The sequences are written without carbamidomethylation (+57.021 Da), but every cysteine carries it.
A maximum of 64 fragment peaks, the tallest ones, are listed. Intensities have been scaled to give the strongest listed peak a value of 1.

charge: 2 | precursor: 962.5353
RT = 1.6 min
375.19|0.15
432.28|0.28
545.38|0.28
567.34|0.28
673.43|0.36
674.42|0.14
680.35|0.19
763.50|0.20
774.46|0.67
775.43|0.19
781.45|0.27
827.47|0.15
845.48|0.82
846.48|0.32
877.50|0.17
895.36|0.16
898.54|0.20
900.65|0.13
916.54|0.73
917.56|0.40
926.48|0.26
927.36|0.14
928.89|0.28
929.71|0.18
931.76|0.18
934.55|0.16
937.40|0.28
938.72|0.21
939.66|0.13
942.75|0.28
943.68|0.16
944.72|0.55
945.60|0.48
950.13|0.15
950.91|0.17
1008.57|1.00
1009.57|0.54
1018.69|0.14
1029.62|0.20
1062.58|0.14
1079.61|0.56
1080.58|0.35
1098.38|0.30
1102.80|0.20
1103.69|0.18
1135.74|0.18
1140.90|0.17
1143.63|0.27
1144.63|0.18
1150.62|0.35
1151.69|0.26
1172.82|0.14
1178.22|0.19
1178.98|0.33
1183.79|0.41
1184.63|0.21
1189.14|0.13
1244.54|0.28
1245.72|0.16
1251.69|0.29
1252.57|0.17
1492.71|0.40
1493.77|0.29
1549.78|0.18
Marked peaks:
y3 +DIK 375.19
y4 +G 432.28
y5 +I 545.38
y6 +Q 673.43
y7 +T 774.46
y8 +A 845.48
y9 +A 916.54
y10 +I 1029.62
y11 +N 1143.63
y12 +T 1244.54
b6 567.34
b7 +L 680.35
b8 +T 781.45
b9 +N 895.36
b10 +I 1008.57
b11 +A 1079.61
b12 +A 1150.62
b13 +T 1251.69
b15 +QI 1492.71
b16 +G 1549.78
y8-H2O 827.47
y9-H2O 898.54
b8-H2O 763.50
b9-H2O 877.50
b11-NH3 1062.58
y6 13C 674.42
y7 13C 775.43
y8 13C 846.48
y9 13C 917.56
b10 13C 1009.57
b11 13C 1080.58
y11 13C 1144.63
b12 13C 1151.69
y12 13C 1245.72
b13 13C 1252.57
b15 13C 1493.77
Match: (+26)-LAVGEALTNIAATQIGDIK [high, 90%]
PTMs: an acetaldehyde adduct on the N-terminus; Calculated mass: 1923.0677 Da; Precursor mass error: -6.0 ppm; Backbone bonds with an ion: 11 of 18; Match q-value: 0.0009; Precursor neutral mass: 1923.056 Da

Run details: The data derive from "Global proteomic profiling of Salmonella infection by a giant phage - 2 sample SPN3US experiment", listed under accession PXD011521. The proteins had been digested by trypsin. The peptides were measured on LTQ Orbitrap Velos. MS2 resolution: low (0.5 m/z tolerance).